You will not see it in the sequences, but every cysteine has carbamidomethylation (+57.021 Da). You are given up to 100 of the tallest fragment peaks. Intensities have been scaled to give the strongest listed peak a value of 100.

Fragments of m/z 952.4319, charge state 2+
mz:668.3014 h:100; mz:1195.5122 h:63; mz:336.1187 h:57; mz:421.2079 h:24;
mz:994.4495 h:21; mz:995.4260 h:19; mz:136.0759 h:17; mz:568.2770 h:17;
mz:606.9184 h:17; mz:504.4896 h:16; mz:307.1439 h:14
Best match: YDGIFLSNGPGDPTYCK
Reliability: probable, 90%
Not ruled out: -
Modified residues: only the fixed ones
Elemental formula: C85H122N20O28S
Monoisotopic mass: 1902.8458 Da
Matched intensity: 75%
Backbone bonds with an ion: 5 of 16
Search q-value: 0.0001
Source protein: Carbamoyl phosphate synthase arginine-specific large chain (THAPSDRAFT_40323, B8BZG0)
Location: 231-247
Measured neutral mass: 1902.849 Da
Marked peaks: 136.0759: immonium Y; 307.1439: y2; 336.1187: b3; 668.3014: y5; 994.4495: y9; 1195.5122: y11

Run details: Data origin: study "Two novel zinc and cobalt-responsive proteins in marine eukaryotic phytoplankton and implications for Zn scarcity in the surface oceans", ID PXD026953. Sample details: organism: Thalassiosira pseudonana; strain: CCMP1335; material: whole cells; treatment: zinc added (no cobalt); time: log phase; medium: EDTA-buffered trace metal seawater medium. Proteins were proteolysed with trypsin. Mass spectrometer used: Q Exactive.